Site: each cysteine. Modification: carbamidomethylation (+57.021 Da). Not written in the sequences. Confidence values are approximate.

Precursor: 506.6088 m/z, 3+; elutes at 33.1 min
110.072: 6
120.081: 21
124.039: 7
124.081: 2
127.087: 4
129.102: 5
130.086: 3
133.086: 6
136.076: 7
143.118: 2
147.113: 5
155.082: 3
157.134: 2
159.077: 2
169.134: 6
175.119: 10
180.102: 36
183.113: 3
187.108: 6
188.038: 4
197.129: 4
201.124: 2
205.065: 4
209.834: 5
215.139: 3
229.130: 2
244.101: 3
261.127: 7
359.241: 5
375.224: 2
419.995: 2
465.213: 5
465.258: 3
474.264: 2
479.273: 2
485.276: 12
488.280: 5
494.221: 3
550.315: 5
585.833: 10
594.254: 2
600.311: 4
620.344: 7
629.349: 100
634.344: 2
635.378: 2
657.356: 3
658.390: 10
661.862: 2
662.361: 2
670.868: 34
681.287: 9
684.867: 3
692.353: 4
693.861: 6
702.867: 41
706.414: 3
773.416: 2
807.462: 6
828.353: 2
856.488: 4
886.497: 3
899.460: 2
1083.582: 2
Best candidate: IM[Oxidation]SAGRLN[Deamidated]GIEIAR, 0.99
Formula: C63H112N20O21S; Calculated mass: 1516.8032 Da; Precursor error: +0.9 ppm; Explained intensity: 55%; Bonds covered: 10 of 13; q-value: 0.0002; Observed mass: 1516.805 Da; Order not fixed by the main ion series: G5-R6, G9-I10, I12-A13
Peak assignments: int. SA = 159.077, y1 = 175.119, b2-CH4SO = 197.129, y2-NH3 = 229.130, b2 = 261.127, y3 = 359.241, parent-CH4SO+++ = 485.276, y4 = 488.280, y10++ = 550.315, y11++ = 585.833, y12-H2O++ = 620.344, y12++ = 629.349, y6 = 658.390, y13-CH4SO++ = 670.868, y13-H2O++ = 693.861, y13++ = 702.867, y7 = 773.416, y8 = 886.497

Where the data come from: Source organism: Cupriavidus necator H16. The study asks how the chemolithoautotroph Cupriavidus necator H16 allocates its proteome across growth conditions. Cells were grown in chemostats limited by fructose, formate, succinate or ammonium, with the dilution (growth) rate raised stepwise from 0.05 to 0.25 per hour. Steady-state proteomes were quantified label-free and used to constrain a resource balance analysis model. Digestion of the proteins employed trypsin. Acquisition: HCD on Q Exactive HF.